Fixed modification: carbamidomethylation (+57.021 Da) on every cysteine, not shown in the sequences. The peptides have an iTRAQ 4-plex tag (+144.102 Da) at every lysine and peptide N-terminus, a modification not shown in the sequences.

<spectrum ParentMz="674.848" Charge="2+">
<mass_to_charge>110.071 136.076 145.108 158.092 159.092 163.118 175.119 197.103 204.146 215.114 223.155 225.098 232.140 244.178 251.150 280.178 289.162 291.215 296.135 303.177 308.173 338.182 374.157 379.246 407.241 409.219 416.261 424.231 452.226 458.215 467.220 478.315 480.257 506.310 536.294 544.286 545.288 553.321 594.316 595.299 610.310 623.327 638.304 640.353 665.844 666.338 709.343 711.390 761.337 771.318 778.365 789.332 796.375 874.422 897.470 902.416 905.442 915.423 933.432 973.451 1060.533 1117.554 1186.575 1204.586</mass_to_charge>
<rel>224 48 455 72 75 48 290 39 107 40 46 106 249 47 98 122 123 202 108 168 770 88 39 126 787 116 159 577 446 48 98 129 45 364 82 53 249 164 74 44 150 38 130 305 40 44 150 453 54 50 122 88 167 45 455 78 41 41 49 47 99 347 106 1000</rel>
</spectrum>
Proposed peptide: SGYWASHLAGR
Certainty: 99%
Modifications: only the fixed ones
Elemental formula: C58[13C]3H89N18[15N]O16
Matched intensity: 59%
Cleavages seen: 10 of 10
Measured neutral mass: 1347.681 Da
Stretches of unproven order: none
Assignments:
175.119  y1 +R
303.177  y3 +AG
416.261  y4 +L
553.321  y5 +H
640.353  y6 +S
711.390  y7 +A
897.470  y8 +W
1060.533  y9 +Y
232.140  b1 +S
289.162  b2 +G
452.226  b3 +Y
638.304  b4 +W
709.343  b5 +A
796.375  b6 +S
933.432  b7 +H
467.220  b7(2+)
1117.554  b9 +LA
158.092  y1-17
215.114  y2-17
536.294  y5-17
623.327  y6-17
778.365  b6-18
915.423  b7-18
458.215  b7-18(2+)
204.146  a1
424.231  a3
610.310  a4
905.442  a7
665.844  parent-18(2+)
666.338  parent-17(2+)
197.103  int. SH-28
223.155  int. HL-28
225.098  int. SH
251.150  int. HL
296.135  int. ASH
338.182  int. SHL
409.219  int. ASHL
110.071  imm. H
136.076  imm. Y
159.092  imm. W
145.108  whole tag

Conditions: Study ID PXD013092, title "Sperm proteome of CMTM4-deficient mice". Species sampled: Mus musculus. Sample conditions: material: sperm; itraq mix: Cmtm4 knockout and wild type. The peptides result from digestion with trypsin. Instrument for these spectra: Q Exactive.